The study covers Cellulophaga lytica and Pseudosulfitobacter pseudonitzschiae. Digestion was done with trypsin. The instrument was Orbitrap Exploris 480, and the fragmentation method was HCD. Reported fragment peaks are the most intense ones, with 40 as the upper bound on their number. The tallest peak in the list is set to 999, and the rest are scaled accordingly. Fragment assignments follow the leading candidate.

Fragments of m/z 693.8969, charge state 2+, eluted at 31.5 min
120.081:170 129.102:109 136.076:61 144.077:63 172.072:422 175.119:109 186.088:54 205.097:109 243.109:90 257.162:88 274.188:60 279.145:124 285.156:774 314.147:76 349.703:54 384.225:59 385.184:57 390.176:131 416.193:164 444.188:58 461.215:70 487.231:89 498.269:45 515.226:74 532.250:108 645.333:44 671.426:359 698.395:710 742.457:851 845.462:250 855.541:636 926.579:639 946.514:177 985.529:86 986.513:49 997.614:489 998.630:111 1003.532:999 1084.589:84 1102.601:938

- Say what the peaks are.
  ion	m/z
y1 +R	175.12
y2 +V	274.19
y6	671.43
y7 +A	742.46
y8 +I	855.54
y9 +A	926.58
y10 +A	997.61
b2 +FG	205.10
b4 +GQ	390.18
b5 +A	461.22
b6 +A	532.25
b7 +I	645.33
y2-NH3	257.16
b5-NH3	444.19
b6-NH3	515.23
int(GN-CO)	144.08
int(GN)	172.07
int(GQ)	186.09
int(GGQ)	243.11
int(GNI)	285.16
int(GGQA)	314.15
int(QAAI)	384.23
imm. F	120.08

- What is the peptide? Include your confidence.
  FGGQAAIAGNILVR (near certain)

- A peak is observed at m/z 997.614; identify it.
  The signal at m/z 997.614 is annotated y10: the last 10 residues (AAIAGNILVR), charge 1+.

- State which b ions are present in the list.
  b2, b4, b5, b6 and b7.